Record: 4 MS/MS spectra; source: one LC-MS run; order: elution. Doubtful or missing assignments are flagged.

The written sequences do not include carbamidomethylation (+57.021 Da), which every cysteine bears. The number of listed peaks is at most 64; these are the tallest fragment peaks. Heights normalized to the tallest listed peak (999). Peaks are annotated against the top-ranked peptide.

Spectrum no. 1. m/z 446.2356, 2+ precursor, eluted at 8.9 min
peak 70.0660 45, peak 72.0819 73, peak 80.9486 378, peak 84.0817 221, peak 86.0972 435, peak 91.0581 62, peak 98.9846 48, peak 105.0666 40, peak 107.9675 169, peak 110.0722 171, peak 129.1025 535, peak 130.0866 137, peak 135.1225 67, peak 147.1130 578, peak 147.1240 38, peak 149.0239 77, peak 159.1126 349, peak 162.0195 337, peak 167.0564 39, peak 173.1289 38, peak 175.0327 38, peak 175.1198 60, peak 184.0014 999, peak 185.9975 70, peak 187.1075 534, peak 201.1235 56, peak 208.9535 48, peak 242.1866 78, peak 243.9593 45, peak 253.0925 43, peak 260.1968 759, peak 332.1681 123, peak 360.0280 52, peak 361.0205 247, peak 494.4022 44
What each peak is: nothing assigned
Best hit: unassigned
Neutral mass: 890.457 Da

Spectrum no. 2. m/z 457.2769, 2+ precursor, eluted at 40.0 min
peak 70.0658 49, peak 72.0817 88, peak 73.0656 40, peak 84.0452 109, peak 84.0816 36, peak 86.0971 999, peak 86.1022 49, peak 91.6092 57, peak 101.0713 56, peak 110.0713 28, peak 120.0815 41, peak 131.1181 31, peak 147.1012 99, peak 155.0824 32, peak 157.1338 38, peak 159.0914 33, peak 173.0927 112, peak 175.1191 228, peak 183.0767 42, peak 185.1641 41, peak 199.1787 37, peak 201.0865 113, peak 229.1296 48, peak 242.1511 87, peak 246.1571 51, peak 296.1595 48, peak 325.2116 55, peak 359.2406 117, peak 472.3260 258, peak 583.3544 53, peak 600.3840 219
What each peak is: {"y(1) +R": 175.1191, "y(2) +A": 246.1571, "y(3) +I": 359.2406, "y(4) +L": 472.3260, "y(5) +Q": 600.3840, "b(2) +EA": 201.0865, "y(2)-NH3": 229.1296, "y(5)-NH3": 583.3544, "b(2)-H2O": 183.0767, "b(3)-H2O": 296.1595, "a(2)": 173.0927, "int(IQ)": 242.1511, "E-H2O immonium": 84.0452, "L/I immonium": 86.0971, "Q immonium": 101.0713}
Best hit: EAIQLIAR (very strong)
Mods: none
Matched intensity: 77%
Source protein: Phosphoglucomutase-1 (PGM1, P36871)
Protein's organism: Homo sapiens
Neutral mass: 912.539 Da
Residues whose order the peaks leave open: E1-A2

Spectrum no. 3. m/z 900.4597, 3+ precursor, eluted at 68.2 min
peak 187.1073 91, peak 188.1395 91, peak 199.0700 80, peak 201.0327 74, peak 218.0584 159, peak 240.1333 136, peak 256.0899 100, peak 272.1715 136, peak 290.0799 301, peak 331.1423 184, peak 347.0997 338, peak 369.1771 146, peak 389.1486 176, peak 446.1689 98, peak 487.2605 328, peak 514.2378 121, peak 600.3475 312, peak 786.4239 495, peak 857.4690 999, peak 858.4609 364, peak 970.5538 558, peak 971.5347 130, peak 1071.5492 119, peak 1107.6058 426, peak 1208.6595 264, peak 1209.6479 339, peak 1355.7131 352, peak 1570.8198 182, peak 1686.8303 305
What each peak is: {"y(2) +PR": 272.1715, "y(4) +NT": 487.2605, "y(5) +I": 600.3475, "y(6) +W": 786.4239, "y(7) +A": 857.4690, "y(8) +L": 970.5538, "y(9) +H": 1107.6058, "y(10) +T": 1208.6595, "y(11) +F": 1355.7131, "y(13) +SQ": 1570.8198, "b(3) +LGC": 331.1423, "int(VS)": 187.1073, "int(GC)": 218.0584, "int(CE)": 290.0799, "int(GCE)": 347.0997, "int(CEV)": 389.1486, "int(GCEV)": 446.1689, "int(QFTH)": 514.2378}
Best hit: LGCEVLGVSVDSQFTHLAWINTPR (strong)
Mods: only the fixed ones
Matched intensity: 75%
Source protein: Peroxiredoxin-2 (PRDX2, P32119)
Protein's organism: Homo sapiens
Neutral mass: 2698.357 Da
Residues whose order the peaks leave open: L1-C3, E4-D11, S12-Q13, N21-T22, P23-R24

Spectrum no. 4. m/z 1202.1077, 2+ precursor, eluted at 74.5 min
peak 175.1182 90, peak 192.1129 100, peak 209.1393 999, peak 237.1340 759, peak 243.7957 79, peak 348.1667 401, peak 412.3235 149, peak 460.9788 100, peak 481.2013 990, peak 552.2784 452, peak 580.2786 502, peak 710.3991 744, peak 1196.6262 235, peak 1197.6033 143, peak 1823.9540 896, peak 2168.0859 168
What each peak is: {"y(1) +R": 175.1182, "y(5)": 710.3991, "y(10)": 1196.6262, "y(16)": 1823.9540, "b(2) +HV": 237.1340, "b(4) +ED": 481.2013, "b(5) +V": 580.2786, "b(3)-H2O": 348.1667, "a(2)": 209.1393, "a(5)": 552.2784}
Best hit: HVEDVPAFQALGSLNDLQFFR (strong)
Mods: none
Matched intensity: 89%
Source protein: Zinc-alpha-2-glycoprotein (AZGP1, P25311)
Protein's organism: Homo sapiens
Neutral mass: 2402.201 Da
Residues whose order the peaks leave open: H1-V2, E3-D4, P6-L11, G12-D16, L17-F20

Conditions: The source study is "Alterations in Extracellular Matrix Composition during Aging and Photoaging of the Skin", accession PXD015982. In terms of species, the sample is from Homo sapiens. Conditions of this sample: material: skin, hip; extract: cellular fraction (NaCl/CHAPS). Peptides were produced with trypsin as the protease. Instrument for these spectra: LTQ Orbitrap Velos.